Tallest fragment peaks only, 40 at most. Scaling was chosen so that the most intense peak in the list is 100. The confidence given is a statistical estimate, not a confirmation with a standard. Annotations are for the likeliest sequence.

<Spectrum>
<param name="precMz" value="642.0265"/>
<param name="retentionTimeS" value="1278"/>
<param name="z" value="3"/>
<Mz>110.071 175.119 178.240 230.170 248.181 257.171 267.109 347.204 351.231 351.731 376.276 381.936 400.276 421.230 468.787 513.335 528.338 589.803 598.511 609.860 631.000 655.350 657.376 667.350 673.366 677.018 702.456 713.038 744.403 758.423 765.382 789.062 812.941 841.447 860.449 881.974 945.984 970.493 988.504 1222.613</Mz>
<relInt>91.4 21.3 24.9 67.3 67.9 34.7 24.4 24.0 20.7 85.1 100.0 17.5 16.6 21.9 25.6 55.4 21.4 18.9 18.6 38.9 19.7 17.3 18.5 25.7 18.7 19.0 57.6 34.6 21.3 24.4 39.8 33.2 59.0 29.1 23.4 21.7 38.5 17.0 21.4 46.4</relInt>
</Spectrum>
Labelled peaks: 175.119 -> y1 +R; 347.204 -> y3 +TA; 860.449 -> y8; 988.504 -> y9 +Q; 1222.613 -> y11 +PH; 702.456 -> b2 +[+229.1629]-K[+229.1629]D; 351.731 -> b2(2+); 468.787 -> b4(2+) +PH; 970.493 -> y9-H2O; 110.071 -> imm H; 230.170 -> tag ion
Rank 1: [+229.1629]-K[+229.1629]DPHQTSPLDTAR
Certainty: 90%
Also possible: none
Calculated mass: 1923.0580 Da | Share of listed intensity explained: 35% | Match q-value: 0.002 | Source protein: Pleckstrin homology domain containing A6 (PLEKHA6, A0ABI7Z532) | Species: Felis catus | Precursor neutral mass: 1923.058 Da | Residues whose order the peaks leave open: K1-D2, P3-H4, T6-D10, T11-A12

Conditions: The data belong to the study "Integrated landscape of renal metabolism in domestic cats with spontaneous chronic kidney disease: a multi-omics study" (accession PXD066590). Material from Felis catus was analysed. The sample: material: kidney medulla. The sample was digested using trypsin. The mass spectrometer was Orbitrap Fusion Lumos.